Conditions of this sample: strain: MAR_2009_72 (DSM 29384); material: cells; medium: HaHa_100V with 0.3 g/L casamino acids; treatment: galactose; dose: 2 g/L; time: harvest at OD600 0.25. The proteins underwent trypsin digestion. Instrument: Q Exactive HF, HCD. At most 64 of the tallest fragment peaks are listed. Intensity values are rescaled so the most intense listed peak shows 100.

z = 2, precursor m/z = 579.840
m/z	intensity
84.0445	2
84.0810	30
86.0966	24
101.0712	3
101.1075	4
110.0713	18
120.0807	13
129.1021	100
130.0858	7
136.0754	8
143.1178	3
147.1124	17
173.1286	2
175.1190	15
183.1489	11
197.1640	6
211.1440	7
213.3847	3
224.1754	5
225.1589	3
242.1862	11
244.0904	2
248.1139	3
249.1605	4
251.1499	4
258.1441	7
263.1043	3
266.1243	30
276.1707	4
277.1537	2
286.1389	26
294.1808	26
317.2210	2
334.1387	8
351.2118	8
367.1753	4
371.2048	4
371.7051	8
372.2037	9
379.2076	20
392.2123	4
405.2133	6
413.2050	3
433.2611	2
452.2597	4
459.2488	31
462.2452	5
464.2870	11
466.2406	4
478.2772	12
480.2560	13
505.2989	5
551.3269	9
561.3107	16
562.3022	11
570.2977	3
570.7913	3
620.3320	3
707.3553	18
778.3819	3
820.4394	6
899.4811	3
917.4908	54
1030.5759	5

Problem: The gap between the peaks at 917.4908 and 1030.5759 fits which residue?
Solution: A residue mass of 113.0841, that of leucine or isoleucine (L/I), matches the observed gap of 113.0851.

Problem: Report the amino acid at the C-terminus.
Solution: Lysine [K].

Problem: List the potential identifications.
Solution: KLPLSDIASSK
Estimated confidence: confident

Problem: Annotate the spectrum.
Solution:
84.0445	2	n/a
84.0810	30	immonium K-NH3
86.0966	24	immonium L/I
101.0712	3	n/a
101.1075	4	a1
110.0713	18	n/a
120.0807	13	n/a
129.1021	100	y1-H2O
130.0858	7	y1-NH3
136.0754	8	n/a
143.1178	3	n/a
147.1124	17	y1
173.1286	2	n/a
175.1190	15	n/a
183.1489	11	n/a
197.1640	6	n/a
211.1440	7	n/a
213.3847	3	n/a
224.1754	5	b2-H2O
225.1589	3	b2-NH3
242.1862	11	b2
244.0904	2	n/a
248.1139	3	n/a
249.1605	4	n/a
251.1499	4	n/a
258.1441	7	n/a
263.1043	3	n/a
266.1243	30	n/a
276.1707	4	n/a
277.1537	2	n/a
286.1389	26	n/a
294.1808	26	n/a
317.2210	2	n/a
334.1387	8	n/a
351.2118	8	n/a
367.1753	4	n/a
371.2048	4	n/a
371.7051	8	n/a
372.2037	9	n/a
379.2076	20	n/a
392.2123	4	y4
405.2133	6	n/a
413.2050	3	int(PLSD)
433.2611	2	n/a
452.2597	4	n/a
459.2488	31	y9++
462.2452	5	n/a
464.2870	11	n/a
466.2406	4	n/a
478.2772	12	n/a
480.2560	13	n/a
505.2989	5	y5
551.3269	9	n/a
561.3107	16	n/a
562.3022	11	n/a
570.2977	3	n/a
570.7913	3	n/a
620.3320	3	n/a
707.3553	18	y7
778.3819	3	n/a
820.4394	6	y8
899.4811	3	y9-H2O
917.4908	54	y9
1030.5759	5	y10